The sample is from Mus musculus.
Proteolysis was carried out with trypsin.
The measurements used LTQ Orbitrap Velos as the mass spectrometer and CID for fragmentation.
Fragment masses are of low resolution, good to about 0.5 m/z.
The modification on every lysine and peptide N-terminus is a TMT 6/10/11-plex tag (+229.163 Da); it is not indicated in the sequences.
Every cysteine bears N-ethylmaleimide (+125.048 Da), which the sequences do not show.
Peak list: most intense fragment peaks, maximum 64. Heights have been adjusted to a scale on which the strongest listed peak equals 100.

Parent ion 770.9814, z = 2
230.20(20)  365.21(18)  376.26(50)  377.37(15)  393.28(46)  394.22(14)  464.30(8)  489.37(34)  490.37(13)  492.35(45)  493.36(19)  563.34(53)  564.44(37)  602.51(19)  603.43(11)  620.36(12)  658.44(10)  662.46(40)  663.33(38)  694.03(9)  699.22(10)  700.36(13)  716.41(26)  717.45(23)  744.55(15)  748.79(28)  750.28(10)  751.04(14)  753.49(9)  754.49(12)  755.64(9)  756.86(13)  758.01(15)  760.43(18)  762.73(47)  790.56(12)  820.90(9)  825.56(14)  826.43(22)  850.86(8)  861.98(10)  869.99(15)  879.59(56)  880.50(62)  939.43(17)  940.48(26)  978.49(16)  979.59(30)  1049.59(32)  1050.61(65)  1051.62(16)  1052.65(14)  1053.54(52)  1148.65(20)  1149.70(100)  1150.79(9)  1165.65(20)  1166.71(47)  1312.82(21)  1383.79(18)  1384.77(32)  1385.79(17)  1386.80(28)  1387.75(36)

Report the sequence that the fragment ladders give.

The uncharged mass of the precursor at m/z 770.9814 (2+) is 1539.948 Da.

y ions, from the C-terminus, starting at water plus a proton (19.018):
y1 376.26: +357.24 = K(+229.16)
y2 489.37: +113.11 = L/I
y3 602.51: +113.14 = L/I
y4 716.41: +113.90 = N
y5 879.59: +163.18 = Y
y6 978.49: +98.90 = V
y7 1049.59: +71.10 = A
Step from the last y ion to MH+: 491.37 = a mass that would fit D + F, or D + M(+15.99), or M + M, or V + Y, after taking off the terminal +229.16

For the b series, read from the N-terminus and start from a proton (1.007):
b1 393.28: +392.27 = Y with the terminal +229.16
b2 492.35: +99.07 = V
b3 563.34: +70.99 = A
b4 662.46: +99.12 = V
b5 825.56: +163.10 = Y
b6 939.43: +113.87 = N
b7 1052.65: +113.22 = L/I
b8 1165.65: +113.00 = L/I
Going from the last b ion to the whole peptide (MH+ minus water): 357.29 = K(+229.16)

Assigned peptide YVAVYNLIK, theoretical mass 1539.943 Da. Caveat: nothing in these steps tells L from I.

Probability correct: 99%
Fragment ions: 365.21 -> a1+, 376.26 -> y1+, 377.37 -> y1+ 13C, 393.28 -> b1+, 394.22 -> b1+ 13C, 464.30 -> a2+, 489.37 -> y2+, 490.37 -> y2+ 13C, 492.35 -> b2+, 493.36 -> b2+ 13C, 563.34 -> b3+, 602.51 -> y3+, 662.46 -> b4+, 716.41 -> y4+, 825.56 -> b5+, 879.59 -> y5+, 939.43 -> b6+, 978.49 -> y6+, 1049.59 -> y7+, 1052.65 -> b7+, 1148.65 -> y8+ or b8-NH3+, 1165.65 -> b8+